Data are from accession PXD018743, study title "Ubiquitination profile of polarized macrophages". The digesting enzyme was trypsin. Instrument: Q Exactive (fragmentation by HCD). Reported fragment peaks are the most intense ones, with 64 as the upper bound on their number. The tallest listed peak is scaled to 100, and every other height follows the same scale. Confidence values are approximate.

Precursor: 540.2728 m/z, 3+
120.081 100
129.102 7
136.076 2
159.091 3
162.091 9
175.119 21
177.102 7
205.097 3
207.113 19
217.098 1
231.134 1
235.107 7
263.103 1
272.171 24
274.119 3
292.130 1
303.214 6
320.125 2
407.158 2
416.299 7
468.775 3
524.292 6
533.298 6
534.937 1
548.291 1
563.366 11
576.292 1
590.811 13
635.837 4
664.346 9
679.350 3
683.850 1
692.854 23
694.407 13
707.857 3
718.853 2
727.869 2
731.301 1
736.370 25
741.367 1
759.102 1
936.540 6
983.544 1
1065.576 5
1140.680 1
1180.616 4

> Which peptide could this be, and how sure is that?
FSGFDEK[+114.0429]MFLKR 99%

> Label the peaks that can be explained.
120.081 [imm. F], 175.119 [y(1)], 177.102 [GF-CO internal], 205.097 [GF internal], 207.113 [a(2)], 217.098 [b(2)-H2O], 235.107 [b(2)], 263.103 [FD internal], 274.119 [b(3)-H2O], 292.130 [b(3)], 303.214 [y(2)], 320.125 [GFD internal], 407.158 [SGFD internal], 416.299 [y(3)], 468.775 [y(6)^2], 524.292 [y(7)-H2O^2], 533.298 [y(7)^2], 563.366 [y(4)], 590.811 [y(8)^2], 664.346 [y(9)^2], 683.850 [y(10)-H2O^2], 692.854 [y(10)^2], 694.407 [y(5)], 736.370 [y(11)^2], 936.540 [y(6)], 1065.576 [y(7)], 1180.616 [y(8)]

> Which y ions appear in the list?
y1, y2, y3, y4, y5, y6, y7, y8, y9, y10 and y11.

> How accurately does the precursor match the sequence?
The computed m/z is 540.2731; the error is therefore -0.5 ppm.

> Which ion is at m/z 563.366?
Peak m/z 563.366 -> y(4): the last 4 residues (FLKR), charge 1+.

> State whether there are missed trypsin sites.
The missed-cleavage count is 1, with no cut after K11.